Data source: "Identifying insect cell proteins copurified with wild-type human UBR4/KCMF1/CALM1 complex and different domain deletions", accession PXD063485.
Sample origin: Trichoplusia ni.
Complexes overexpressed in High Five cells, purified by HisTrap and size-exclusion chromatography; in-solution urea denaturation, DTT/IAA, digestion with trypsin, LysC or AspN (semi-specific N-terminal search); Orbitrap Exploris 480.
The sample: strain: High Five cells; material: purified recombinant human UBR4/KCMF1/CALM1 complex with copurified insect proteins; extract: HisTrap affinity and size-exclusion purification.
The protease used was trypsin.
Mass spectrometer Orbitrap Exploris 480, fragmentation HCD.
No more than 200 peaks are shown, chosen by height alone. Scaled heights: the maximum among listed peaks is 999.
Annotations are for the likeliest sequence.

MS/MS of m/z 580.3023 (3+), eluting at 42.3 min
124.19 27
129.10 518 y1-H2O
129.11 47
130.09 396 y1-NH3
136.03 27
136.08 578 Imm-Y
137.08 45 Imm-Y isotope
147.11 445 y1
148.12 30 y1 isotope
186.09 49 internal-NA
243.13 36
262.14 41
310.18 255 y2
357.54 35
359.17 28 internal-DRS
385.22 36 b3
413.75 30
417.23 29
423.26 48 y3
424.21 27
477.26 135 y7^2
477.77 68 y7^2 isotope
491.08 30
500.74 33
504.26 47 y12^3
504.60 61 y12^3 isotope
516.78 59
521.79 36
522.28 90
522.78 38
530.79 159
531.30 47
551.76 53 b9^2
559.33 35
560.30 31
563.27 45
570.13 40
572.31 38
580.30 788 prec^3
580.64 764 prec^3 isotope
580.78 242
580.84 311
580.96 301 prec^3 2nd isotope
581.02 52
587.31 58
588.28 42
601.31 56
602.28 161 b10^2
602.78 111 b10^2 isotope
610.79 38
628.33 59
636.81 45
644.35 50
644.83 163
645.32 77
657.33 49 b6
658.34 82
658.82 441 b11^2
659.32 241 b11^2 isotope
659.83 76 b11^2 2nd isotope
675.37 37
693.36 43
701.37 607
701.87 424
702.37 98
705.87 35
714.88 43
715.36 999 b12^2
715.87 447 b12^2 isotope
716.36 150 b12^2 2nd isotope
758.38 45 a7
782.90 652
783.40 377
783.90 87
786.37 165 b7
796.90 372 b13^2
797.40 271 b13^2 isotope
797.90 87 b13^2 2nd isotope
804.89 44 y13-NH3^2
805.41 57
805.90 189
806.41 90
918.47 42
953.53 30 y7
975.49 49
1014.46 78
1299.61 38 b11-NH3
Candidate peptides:
- LDRSNAEC[Carbamidomethyl]RTLLYK	almost certain
Chemical formula: C73H123N23O24S
Monoisotopic mass: 1737.8832 Da
Error: +1.1 ppm
Bonds covered: 9 of 13
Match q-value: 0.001
From protein: Rab5 GDP/GTP exchange factor isoform X1 (LOC113504389, A0A7E5WP38)
Protein's organism: Trichoplusia ni
Observed mass: 1737.885 Da
Order not fixed by the main ion series: L1-D2, S4-A6, C8-R9